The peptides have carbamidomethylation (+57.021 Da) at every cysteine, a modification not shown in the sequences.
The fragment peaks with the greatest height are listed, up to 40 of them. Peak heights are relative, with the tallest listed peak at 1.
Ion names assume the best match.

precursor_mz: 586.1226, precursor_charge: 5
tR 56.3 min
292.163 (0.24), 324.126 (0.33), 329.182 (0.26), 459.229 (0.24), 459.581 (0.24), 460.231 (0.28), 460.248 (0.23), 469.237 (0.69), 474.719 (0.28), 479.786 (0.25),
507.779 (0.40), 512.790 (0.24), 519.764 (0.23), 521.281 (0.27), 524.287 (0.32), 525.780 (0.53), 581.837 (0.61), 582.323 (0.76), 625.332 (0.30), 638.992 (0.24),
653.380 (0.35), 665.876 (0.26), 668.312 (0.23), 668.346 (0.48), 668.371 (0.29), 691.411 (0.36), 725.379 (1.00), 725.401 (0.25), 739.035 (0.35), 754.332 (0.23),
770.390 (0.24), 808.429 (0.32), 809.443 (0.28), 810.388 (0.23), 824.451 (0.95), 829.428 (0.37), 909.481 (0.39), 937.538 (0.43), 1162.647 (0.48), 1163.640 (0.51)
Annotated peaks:
m/z 292.163: YK internal
m/z 329.182: SQI internal
m/z 460.231: b8-H2O++
m/z 469.237: b8++
m/z 521.281: y14+++
m/z 524.287: y9-H2O++
m/z 525.780: b9++
m/z 582.323: b10++
m/z 668.371: y5
m/z 725.379: y6
m/z 808.429: b7
m/z 824.451: y7
m/z 937.538: y8
m/z 1162.647: y10
m/z 1163.640: b10
Top candidate: HKENSVIEIITTASQIPQIVGTEYKK (0.90)
Molecular formula: C130H216N34O42; Calculated monoisotopic mass: 2925.5811 Da; Precursor mass error: -1.5 ppm; Explained intensity: 49%; Backbone bonds with an ion: 10 of 25; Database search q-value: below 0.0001; From protein: Cyanophycinase (D1631_11810, A0A3M7TK37); Species: Chryseobacterium nematophagum

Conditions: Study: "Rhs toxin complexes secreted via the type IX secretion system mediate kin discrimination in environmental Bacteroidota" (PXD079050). Derived from Chryseobacterium nematophagum. The study asks how Rhs toxin complexes (RtnA, RtnB, RtnC) of Chryseobacterium nematophagum are secreted and whether secretion depends on the type IX secretion system. Culture supernatant proteins (secretomes) from wild type and a T9SS mutant were compared by label-free proteomics, three replicates each. Recorded for this sample: material: culture supernatant (secreted proteins); time: overnight culture; extract: TCA precipitation. enzyme=trypsin. These spectra were measured on timsTOF HT.